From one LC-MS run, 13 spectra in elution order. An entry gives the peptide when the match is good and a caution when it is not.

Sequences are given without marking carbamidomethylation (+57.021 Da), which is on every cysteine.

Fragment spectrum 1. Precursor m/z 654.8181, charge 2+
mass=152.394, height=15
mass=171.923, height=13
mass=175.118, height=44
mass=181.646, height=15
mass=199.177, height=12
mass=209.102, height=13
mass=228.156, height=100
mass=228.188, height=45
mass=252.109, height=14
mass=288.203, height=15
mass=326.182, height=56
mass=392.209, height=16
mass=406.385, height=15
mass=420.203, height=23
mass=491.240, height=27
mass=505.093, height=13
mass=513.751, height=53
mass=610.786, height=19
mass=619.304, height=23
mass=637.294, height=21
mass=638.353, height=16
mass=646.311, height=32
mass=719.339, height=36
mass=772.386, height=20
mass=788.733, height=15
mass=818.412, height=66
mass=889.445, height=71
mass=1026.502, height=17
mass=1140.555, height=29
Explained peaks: 175.12 (y1) | 719.34 (y6) | 818.41 (y7) | 889.45 (y8) | 1026.50 (y9) | 513.75 (y9²⁺) | 1140.56 (y10) | 619.30 (y11²⁺) | 420.20 (b4) | 491.24 (b5) | 610.79 (y11-NH3²⁺) | 392.21 (a4) | 646.31 (parent-NH3²⁺) | 252.11 (NH internal)
Candidate sequences:
1. APNHAVVS(fo)QSDR	0.45
2. APNHAVVSQS(fo)DR	0.45

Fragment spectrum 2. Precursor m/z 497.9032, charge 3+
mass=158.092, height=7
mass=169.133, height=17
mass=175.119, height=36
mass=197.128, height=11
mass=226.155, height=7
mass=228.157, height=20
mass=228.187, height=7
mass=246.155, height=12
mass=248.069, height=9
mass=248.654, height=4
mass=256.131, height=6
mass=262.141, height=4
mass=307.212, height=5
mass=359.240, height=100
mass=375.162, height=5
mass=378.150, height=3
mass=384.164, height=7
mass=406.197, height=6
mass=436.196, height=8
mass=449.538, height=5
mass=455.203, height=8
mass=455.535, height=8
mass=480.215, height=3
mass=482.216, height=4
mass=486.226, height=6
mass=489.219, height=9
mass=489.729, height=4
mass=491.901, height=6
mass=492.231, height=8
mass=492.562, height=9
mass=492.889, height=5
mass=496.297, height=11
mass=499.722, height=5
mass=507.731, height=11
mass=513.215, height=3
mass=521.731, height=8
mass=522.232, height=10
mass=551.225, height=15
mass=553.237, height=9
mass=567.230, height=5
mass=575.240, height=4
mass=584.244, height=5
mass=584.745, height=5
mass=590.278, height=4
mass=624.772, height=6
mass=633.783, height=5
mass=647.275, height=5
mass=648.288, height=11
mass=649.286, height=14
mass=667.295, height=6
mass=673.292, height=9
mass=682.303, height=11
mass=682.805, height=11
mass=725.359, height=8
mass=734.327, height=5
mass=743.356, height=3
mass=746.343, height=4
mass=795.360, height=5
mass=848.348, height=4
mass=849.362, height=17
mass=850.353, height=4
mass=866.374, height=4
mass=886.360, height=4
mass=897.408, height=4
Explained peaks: 175.12 (y1) | 246.16 (y2) | 359.24 (y3) | 496.30 (y4) | 248.65 (y4²⁺) | 743.36 (y6) | 584.24 (y10²⁺) | 633.78 (y11²⁺) | 682.30 (y12²⁺) | 455.20 (y12³⁺) | 226.16 (b2) | 567.23 (b10²⁺) | 158.09 (y1-NH3) | 725.36 (y6-H2O) | 575.24 (y10-H2O²⁺) | 624.77 (y11-H2O²⁺) | 673.29 (y12-H2O²⁺) | 307.21 (b3-H2O) | 491.90 (parent-H2O³⁺) | 492.23 (parent-NH3³⁺) | 169.13 (PV-CO internal) | 197.13 (PV internal) | 248.07 (SC internal) | 482.22 (CHLA internal) | 455.54 (y12³⁺ iso1) | 492.56 (parent-NH3³⁺ iso1) | 584.75 (y10²⁺ iso1) | 682.81 (y12²⁺ iso1)
Candidate sequences:
1. KPVAEAESCHLAR and an aluminium ion in place of three protons (+23.958 Da), position not fixed by the fragments	0.90

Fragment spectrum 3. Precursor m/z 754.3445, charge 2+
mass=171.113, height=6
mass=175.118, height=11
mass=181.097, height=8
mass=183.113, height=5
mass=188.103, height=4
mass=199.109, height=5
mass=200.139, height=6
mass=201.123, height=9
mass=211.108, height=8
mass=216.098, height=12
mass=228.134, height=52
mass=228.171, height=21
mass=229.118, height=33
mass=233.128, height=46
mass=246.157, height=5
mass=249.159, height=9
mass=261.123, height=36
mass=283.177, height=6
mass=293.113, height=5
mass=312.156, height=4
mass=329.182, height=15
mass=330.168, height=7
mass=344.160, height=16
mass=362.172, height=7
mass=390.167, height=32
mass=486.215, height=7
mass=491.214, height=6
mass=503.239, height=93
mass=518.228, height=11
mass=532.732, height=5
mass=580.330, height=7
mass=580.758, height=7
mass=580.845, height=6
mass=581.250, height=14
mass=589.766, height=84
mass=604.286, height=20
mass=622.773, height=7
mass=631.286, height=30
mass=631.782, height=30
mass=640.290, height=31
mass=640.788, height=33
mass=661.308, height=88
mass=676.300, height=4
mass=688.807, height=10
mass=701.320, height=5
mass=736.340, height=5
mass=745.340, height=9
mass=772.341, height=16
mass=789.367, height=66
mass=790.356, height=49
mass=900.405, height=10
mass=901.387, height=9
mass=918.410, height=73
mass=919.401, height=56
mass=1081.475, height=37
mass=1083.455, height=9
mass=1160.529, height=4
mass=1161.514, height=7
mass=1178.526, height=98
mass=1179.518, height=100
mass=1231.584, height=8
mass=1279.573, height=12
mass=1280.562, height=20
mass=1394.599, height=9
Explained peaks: 175.12 (y1) | 246.16 (y2) | 503.24 (y4) | 604.29 (y5) | 661.31 (y6) | 789.37 (y7) | 918.41 (y8) | 1081.48 (y9) | 1178.53 (y10) | 589.77 (y10²⁺) | 1279.57 (y11) | 640.29 (y11²⁺) | 1394.60 (y12) | 229.12 (b2) | 330.17 (b3) | 486.22 (y4-NH3) | 772.34 (y7-NH3) | 900.41 (y8-H2O) | 901.39 (y8-NH3) | 532.73 (y9-NH3²⁺) | 580.76 (y10-H2O²⁺) | 581.25 (y10-NH3²⁺) | 631.29 (y11-H2O²⁺) | 631.78 (y11-NH3²⁺) | 211.11 (b2-H2O) | 312.16 (b3-H2O) | 701.32 (b6-H2O) | 201.12 (a2) | 745.34 (parent-H2O²⁺) | 171.11 (TP-CO internal) | 181.10 (TP-H2O internal) | 199.11 (TP internal) | 233.13 (PY-CO internal) | 261.12 (PY internal) | 293.11 (YE internal) | 344.16 (TPY-H2O internal) | 362.17 (TPY internal) | 390.17 (PYE internal) | 491.21 (TPYE internal) | 518.23 (PYEQ internal) | 640.79 (y11²⁺ iso1)
Candidate sequences:
1. IN(deam)TPYEQGTPCAR	0.95

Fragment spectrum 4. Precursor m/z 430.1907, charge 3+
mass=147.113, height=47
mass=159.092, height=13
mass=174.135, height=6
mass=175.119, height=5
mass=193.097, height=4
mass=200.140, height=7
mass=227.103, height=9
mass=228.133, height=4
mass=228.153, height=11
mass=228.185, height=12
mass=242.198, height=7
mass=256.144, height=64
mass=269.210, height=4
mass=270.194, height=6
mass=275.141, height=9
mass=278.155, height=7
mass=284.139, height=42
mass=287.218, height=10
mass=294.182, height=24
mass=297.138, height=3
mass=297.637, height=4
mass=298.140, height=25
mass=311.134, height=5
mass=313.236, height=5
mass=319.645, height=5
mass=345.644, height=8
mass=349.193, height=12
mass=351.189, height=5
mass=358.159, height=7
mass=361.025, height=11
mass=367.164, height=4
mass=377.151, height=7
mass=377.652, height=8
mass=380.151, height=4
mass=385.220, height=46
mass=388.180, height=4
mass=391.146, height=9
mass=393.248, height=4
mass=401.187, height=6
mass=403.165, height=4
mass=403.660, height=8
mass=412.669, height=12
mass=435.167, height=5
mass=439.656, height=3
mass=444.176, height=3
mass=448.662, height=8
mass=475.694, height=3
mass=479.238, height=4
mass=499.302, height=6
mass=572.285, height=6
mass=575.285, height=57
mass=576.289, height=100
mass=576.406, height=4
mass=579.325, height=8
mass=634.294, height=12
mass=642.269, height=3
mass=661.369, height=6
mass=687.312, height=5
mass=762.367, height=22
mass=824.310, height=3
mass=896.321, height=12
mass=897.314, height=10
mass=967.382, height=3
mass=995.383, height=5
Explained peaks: 147.11 (y1) | 294.18 (y2) | 393.25 (y3) | 270.19 (b2) | 385.22 (b3) | 311.13 (b5²⁺) | 391.15 (b6²⁺) | 896.32 (b7) | 448.66 (b7²⁺) | 995.38 (b8) | 439.66 (b7-H2O²⁺) | 242.20 (a2)
Candidate sequences:
1. RIDPDCDVFK with an aluminium ion in place of three protons (+23.958 Da); the site is not settled	0.90

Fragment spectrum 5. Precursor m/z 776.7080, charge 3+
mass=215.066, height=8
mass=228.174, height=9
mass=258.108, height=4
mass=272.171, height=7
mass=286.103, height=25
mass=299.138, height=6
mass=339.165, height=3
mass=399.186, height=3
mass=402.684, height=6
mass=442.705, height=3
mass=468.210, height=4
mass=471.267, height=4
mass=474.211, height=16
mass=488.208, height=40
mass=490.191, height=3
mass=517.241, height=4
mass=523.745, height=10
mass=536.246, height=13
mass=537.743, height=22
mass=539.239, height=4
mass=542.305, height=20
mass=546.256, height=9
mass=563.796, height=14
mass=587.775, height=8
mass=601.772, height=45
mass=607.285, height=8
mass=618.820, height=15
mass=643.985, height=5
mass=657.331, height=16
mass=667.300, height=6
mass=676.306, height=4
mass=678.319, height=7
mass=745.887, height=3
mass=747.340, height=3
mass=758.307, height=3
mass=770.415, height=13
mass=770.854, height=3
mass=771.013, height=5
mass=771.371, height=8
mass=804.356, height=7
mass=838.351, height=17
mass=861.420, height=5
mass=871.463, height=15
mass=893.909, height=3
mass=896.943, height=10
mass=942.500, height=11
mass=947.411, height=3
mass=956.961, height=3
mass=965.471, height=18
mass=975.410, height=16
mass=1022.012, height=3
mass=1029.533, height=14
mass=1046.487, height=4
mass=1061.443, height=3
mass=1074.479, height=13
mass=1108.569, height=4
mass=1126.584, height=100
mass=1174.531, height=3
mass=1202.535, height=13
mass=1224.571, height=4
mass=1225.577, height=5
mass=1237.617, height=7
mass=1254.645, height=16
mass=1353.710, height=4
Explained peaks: 272.17 (y2) | 471.27 (y4) | 542.31 (y5) | 657.33 (y6) | 770.42 (y7) | 871.46 (y8) | 942.50 (y9) | 1029.53 (y10) | 1126.58 (y11) | 563.80 (y11²⁺) | 1254.65 (y12) | 1353.71 (y13) | 745.89 (y14²⁺) | 861.42 (y16²⁺) | 896.94 (y17²⁺) | 965.47 (y18²⁺) | 1022.01 (y19²⁺) | 215.07 (b2) | 286.10 (b3) | 399.19 (b4) | 536.25 (b5) | 607.29 (b6) | 678.32 (b7) | 838.35 (b8) | 975.41 (b9) | 488.21 (b9²⁺) | 1074.48 (b10) | 537.74 (b10²⁺) | 1202.54 (b11) | 601.77 (b11²⁺) | 893.91 (b17²⁺) | 1108.57 (y11-H2O) | 1237.62 (y12-NH3) | 618.82 (y12-H2O²⁺) | 956.96 (y18-NH3²⁺) | 770.85 (b15-H2O²⁺) | 258.11 (a3) | 947.41 (a9) | 1046.49 (a10)
Candidate sequences:
1. (fo)-DAALHAACHVQPSATLDAAQPR	0.85

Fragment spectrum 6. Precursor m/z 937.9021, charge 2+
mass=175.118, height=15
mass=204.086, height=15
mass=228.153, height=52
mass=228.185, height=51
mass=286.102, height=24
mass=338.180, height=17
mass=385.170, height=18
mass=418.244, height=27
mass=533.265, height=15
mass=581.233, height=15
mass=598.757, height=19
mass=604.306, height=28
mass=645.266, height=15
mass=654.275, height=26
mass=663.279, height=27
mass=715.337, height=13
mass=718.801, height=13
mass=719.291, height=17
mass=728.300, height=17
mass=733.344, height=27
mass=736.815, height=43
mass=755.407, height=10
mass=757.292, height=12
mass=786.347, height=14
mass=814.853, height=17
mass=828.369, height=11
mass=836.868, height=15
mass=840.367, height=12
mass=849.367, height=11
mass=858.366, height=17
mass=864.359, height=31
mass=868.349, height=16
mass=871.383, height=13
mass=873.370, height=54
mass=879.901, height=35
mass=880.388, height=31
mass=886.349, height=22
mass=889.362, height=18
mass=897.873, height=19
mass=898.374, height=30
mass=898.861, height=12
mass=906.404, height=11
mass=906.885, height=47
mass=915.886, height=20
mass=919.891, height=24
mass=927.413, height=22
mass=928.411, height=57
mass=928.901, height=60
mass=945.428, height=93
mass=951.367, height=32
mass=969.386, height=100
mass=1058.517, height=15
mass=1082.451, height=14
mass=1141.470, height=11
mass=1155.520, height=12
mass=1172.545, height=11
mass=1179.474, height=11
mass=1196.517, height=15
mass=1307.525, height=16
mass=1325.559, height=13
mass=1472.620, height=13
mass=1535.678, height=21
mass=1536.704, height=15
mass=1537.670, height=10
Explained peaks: none made
Candidate sequences: no confident match

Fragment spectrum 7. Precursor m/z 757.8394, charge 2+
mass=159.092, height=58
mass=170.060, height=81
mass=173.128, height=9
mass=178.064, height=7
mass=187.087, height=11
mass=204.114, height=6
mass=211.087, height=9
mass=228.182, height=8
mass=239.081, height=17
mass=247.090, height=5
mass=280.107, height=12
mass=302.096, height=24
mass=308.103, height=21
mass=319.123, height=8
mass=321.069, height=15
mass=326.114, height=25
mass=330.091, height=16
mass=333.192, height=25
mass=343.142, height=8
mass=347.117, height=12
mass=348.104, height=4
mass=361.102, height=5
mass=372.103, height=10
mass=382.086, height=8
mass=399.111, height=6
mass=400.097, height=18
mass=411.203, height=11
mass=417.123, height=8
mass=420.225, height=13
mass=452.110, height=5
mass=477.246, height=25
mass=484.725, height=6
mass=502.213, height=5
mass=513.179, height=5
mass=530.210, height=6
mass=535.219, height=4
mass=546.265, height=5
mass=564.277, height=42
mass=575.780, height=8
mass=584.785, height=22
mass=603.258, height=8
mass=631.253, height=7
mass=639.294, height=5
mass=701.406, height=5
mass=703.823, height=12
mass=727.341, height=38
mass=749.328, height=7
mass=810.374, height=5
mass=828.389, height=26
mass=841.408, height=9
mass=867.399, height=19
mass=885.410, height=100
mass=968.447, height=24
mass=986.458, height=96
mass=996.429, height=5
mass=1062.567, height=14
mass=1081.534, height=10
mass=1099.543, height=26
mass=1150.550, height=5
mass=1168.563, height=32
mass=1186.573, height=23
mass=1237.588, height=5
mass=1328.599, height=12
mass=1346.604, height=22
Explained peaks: 333.19 (y2) | 420.23 (y3) | 477.25 (y4) | 564.28 (y5) | 727.34 (y6) | 828.39 (y7) | 885.41 (y8) | 986.46 (y9) | 1099.54 (y10) | 1168.56 (y11) | 584.79 (y11²⁺) | 1328.60 (y12) | 347.12 (b2) | 546.27 (y5-H2O) | 810.37 (y7-H2O) | 867.40 (y8-H2O) | 968.45 (y9-H2O) | 484.73 (y9-H2O²⁺) | 1081.53 (y10-H2O) | 1150.55 (y11-H2O) | 575.78 (y11-H2O²⁺) | 319.12 (a2) | 749.33 (parent-NH3²⁺) | 343.14 (CS(-h2o)L internal) | 159.09 (imm(W))
Candidate sequences:
1. WCS(-h2o)LTGTYSGSWK	0.75
2. WCSLT(-h2o)GTYSGSWK	0.10

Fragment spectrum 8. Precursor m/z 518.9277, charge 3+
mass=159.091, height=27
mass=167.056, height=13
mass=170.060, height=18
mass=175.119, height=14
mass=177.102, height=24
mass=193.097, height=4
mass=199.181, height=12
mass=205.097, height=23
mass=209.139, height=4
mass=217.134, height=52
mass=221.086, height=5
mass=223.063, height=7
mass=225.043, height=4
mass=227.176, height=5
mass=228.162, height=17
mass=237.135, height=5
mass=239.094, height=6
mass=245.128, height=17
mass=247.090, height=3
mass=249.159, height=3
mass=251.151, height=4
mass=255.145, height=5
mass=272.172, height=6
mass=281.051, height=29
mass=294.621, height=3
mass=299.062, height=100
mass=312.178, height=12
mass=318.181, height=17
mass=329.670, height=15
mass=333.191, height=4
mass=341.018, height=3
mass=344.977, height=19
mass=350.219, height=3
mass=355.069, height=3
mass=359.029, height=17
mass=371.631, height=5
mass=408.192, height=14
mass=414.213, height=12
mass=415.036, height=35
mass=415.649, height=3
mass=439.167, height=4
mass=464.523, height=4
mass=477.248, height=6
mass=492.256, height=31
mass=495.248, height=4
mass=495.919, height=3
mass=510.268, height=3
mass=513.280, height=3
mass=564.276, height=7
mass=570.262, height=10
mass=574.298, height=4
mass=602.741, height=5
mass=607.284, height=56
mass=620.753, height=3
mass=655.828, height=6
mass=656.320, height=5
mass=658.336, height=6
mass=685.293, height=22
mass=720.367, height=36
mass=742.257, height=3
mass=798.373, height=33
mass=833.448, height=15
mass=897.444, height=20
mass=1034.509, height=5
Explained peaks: 175.12 (y1) | 312.18 (y2) | 570.26 (y4) | 685.29 (y5) | 798.37 (y6) | 897.44 (y7) | 1034.51 (y8) | 574.30 (y9²⁺) | 655.83 (y10²⁺) | 245.13 (b2) | 408.19 (b3) | 658.34 (b5) | 329.67 (b5²⁺) | 720.37 (y11-H2O²⁺) | 217.13 (a2) | 350.22 (LHV internal) | 414.21 (YLH internal) | 513.28 (YLHV internal)
Candidate sequences:
1. (+26)-AFYLHVLDEEHR	0.85

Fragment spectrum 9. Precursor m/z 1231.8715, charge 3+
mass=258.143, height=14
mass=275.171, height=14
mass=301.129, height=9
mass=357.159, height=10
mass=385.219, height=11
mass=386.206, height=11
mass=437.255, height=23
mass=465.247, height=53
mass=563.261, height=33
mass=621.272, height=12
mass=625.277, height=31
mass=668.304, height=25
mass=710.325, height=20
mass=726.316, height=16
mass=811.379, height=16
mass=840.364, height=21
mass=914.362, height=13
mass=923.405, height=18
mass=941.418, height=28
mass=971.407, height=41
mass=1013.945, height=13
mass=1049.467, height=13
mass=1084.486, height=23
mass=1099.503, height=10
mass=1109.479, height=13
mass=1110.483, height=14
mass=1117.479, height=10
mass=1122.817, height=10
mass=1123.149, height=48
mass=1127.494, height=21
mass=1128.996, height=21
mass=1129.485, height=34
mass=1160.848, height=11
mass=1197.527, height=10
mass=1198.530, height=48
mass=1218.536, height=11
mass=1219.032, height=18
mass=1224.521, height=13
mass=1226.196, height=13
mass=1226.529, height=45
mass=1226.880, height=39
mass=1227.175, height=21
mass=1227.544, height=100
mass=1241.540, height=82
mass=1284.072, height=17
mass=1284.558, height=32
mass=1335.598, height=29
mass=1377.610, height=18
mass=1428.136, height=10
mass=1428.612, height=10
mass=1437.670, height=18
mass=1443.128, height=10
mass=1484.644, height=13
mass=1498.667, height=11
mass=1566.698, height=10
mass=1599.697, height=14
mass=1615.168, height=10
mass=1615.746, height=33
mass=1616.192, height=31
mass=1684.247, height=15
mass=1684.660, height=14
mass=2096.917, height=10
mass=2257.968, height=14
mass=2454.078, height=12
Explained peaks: 275.17 (y2) | 563.26 (y4) | 710.33 (y5) | 811.38 (y6) | 971.41 (y7) | 1084.49 (y8) | 1198.53 (y9) | 1335.60 (y10) | 668.30 (y10²⁺) | 1498.67 (y11) | 1599.70 (y12) | 2096.92 (y17) | 1129.00 (y18²⁺) | 1284.07 (y21²⁺) | 1484.64 (y24²⁺) | 1615.17 (y26²⁺) | 1122.82 (y27³⁺) | 465.25 (b4) | 625.28 (b5) | 726.32 (b6) | 840.36 (b7) | 941.42 (b8) | 1127.49 (b9) | 1241.54 (b10) | 621.27 (b10²⁺) | 1437.67 (b12) | 258.14 (y2-NH3) | 385.22 (y3-H2O) | 386.21 (y3-NH3) | 1218.54 (y20-NH3²⁺) | 923.41 (b8-H2O) | 1109.48 (b9-H2O) | 1110.48 (b9-NH3) | 1224.52 (b10-NH3) | 1099.50 (a9) | 1226.20 (parent-NH3³⁺) | 301.13 (WN internal) | 357.16 (PVC internal) | 1219.03 (y20-NH3²⁺ iso1) | 1226.53 (parent-NH3³⁺ iso1)
Candidate sequences:
1. DVLHCTNTWNPVCATD(-h2o)DITYHNICTFCQQK	0.30
2. DVLHCTNTWNPVCATDD(-h2o)ITYHNICTFCQQK	0.30
3. DVLHCTNTWNPVCAT(-h2o)DDITYHNICTFCQQK	0.25

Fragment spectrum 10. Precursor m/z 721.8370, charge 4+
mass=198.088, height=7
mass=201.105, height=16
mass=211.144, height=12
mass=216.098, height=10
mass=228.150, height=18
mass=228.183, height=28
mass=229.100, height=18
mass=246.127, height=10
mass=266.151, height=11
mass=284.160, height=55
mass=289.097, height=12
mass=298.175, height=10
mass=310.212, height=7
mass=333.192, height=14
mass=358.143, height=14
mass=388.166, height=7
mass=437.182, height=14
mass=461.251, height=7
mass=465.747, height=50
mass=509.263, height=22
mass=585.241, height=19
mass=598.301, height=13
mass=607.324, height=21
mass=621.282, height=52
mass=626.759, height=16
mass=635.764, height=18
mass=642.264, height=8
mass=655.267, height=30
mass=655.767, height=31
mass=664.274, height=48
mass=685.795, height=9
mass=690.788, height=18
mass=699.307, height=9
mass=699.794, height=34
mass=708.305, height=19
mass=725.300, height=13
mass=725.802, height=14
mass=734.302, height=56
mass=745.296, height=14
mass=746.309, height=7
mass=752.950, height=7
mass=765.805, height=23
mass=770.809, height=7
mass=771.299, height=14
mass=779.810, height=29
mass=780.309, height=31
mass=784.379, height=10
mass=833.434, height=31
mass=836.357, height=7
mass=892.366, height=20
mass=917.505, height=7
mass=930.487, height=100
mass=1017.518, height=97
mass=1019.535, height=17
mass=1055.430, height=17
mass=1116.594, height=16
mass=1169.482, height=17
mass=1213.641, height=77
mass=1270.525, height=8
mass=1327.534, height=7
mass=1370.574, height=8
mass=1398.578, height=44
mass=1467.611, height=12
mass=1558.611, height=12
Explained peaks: 333.19 (y2) | 461.25 (y3) | 621.28 (y4) | 833.43 (y6) | 930.49 (y7) | 465.75 (y7²⁺) | 1017.52 (y8) | 509.26 (y8²⁺) | 1116.59 (y9) | 1213.64 (y10) | 607.32 (y10²⁺) | 229.10 (b2) | 358.14 (b3) | 745.30 (b6) | 892.37 (b7) | 1055.43 (b8) | 1169.48 (b9) | 585.24 (b9²⁺) | 1270.53 (b10) | 635.76 (b10²⁺) | 1327.53 (b11) | 664.27 (b11²⁺) | 1398.58 (b12) | 699.79 (b12²⁺) | 1558.61 (b13) | 779.81 (b13²⁺) | 836.36 (b14²⁺) | 626.76 (b10-H2O²⁺) | 655.27 (b11-H2O²⁺) | 655.77 (b11-NH3²⁺) | 690.79 (b12-H2O²⁺) | 770.81 (b13-H2O²⁺) | 771.30 (b13-NH3²⁺) | 201.11 (a2) | 198.09 (NT-H2O internal) | 211.14 (IP internal) | 216.10 (NT internal) | 266.15 (PVS-H2O internal) | 284.16 (PVS internal) | 289.10 (CQ internal) | 298.18 (SPL internal) | 310.21 (IPV internal) | 388.17 (VCQ internal) | 598.30 (PLVCQ internal) | 784.38 (PLVCQW internal) | 780.31 (b13²⁺ iso1)
Candidate sequences:
1. PMEYSHFYNTGACIPVSPLVCQWK	0.99

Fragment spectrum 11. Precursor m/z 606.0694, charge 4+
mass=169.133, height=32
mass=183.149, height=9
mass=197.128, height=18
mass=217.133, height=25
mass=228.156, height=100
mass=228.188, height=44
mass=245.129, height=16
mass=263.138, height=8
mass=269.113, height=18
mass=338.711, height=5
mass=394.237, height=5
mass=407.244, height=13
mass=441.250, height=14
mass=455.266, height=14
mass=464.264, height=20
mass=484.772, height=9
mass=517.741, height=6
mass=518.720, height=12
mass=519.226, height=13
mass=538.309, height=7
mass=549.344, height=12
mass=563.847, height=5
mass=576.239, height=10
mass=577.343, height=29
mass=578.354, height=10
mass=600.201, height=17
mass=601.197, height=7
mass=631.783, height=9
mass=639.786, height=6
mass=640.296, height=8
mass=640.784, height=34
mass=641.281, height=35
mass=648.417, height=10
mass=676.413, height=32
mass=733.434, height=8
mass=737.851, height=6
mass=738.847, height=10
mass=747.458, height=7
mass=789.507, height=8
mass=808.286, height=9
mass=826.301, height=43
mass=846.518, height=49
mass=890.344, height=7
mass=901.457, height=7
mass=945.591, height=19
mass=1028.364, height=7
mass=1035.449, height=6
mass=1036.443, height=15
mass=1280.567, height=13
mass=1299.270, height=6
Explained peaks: 600.20 (y5) | 826.30 (y7) | 1036.44 (y9) | 518.72 (y9²⁺) | 1280.57 (y11) | 640.78 (y11²⁺) | 738.85 (y13²⁺) | 407.24 (b4) | 464.26 (b5) | 577.34 (b6) | 676.41 (b7) | 338.71 (b7²⁺) | 789.51 (b8) | 846.52 (b9) | 945.59 (b10) | 808.29 (y7-H2O) | 631.78 (y11-H2O²⁺) | 648.42 (a7) | 169.13 (VP-CO internal) | 197.13 (VP internal) | 217.13 (PF-CO internal) | 245.13 (PF internal) | 441.25 (PVPF internal) | 455.27 (PFPI internal) | 519.23 (y9²⁺ iso1) | 641.28 (y11²⁺ iso1)
Candidate sequences:
1. AVVHGIVLGVPVPFPIPEPDGCK plus an aluminium ion in place of three protons (+23.958 Da), site not determined	0.90

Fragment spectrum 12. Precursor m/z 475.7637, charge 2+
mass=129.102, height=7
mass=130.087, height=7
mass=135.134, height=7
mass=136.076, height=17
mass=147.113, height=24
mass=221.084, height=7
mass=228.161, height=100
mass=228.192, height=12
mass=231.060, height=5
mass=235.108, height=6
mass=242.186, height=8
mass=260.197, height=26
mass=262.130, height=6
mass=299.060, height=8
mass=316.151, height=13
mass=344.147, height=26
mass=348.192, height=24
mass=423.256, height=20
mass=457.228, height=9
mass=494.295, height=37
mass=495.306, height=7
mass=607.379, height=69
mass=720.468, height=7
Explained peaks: 147.11 (y1) | 260.20 (y2) | 423.26 (y3) | 494.30 (y4) | 607.38 (y5) | 720.47 (y6) | 231.06 (b2) | 344.15 (b3) | 457.23 (b4) | 129.10 (y1-H2O) | 130.09 (y1-NH3) | 242.19 (y2-H2O) | 316.15 (a3) | 235.11 (AY internal) | 348.19 (LAY internal) | 136.08 (imm(Y))
Candidate sequences:
1. (fo)-SDILAYLK	0.85

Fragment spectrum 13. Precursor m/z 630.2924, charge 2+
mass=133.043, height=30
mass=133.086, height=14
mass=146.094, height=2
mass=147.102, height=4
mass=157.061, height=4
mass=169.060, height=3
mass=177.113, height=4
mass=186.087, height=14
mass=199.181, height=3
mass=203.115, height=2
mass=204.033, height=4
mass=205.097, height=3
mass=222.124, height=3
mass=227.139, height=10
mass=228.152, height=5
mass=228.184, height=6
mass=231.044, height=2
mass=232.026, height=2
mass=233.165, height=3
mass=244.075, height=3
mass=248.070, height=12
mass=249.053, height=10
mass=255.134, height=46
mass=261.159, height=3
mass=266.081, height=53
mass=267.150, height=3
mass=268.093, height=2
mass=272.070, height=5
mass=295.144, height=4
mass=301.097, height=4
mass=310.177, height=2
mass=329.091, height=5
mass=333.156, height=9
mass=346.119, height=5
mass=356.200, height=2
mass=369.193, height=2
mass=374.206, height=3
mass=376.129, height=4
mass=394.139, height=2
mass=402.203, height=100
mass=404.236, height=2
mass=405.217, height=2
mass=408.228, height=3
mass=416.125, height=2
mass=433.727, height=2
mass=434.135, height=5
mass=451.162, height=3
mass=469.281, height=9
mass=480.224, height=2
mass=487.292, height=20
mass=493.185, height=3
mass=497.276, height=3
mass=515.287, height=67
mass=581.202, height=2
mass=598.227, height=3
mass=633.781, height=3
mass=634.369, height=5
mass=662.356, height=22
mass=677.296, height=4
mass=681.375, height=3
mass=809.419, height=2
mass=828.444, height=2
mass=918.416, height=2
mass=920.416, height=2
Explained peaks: 266.08 (y2) | 394.14 (y3) | 451.16 (y4) | 598.23 (y5) | 255.13 (b2) | 402.20 (b3) | 515.29 (b4) | 662.36 (b5) | 809.42 (b6) | 248.07 (y2-H2O) | 376.13 (y3-H2O) | 434.14 (y4-NH3) | 581.20 (y5-NH3) | 497.28 (b4-H2O) | 227.14 (a2) | 374.21 (a3) | 487.29 (a4) | 186.09 (GQ internal) | 205.10 (FG internal) | 233.17 (FL-CO internal) | 261.16 (FL internal) | 267.15 (FF-CO internal) | 295.14 (FF internal) | 333.16 (FGQ internal) | 346.12 (GQC internal) | 408.23 (FLF internal) | 480.22 (FFGQ internal) | 493.19 (FGQC internal) | 133.04 (imm(C(cam)))
Candidate sequences:
1. (+26)-LDFLFFGQCS	0.90

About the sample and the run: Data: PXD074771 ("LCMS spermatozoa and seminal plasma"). Origin (species): Equus caballus. Paired proteomic comparison of seminal plasma and spermatozoa fractions obtained from the same ejaculates of adult stallions. The aim is to compare abundance-based functional specialization between the two semen compartments. Ejaculates separated into seminal plasma and sperm pellet; proteins digested and analysed by Vanquish nanoLC with Orbitrap Exploris 240 in DDA mode; Sequest HT search against horse UniProt proteome, 1% FDR. Recorded for this sample: material: spermatozoa (semen pellet). The digest was prepared with trypsin. Method used for fragmentation: HCD.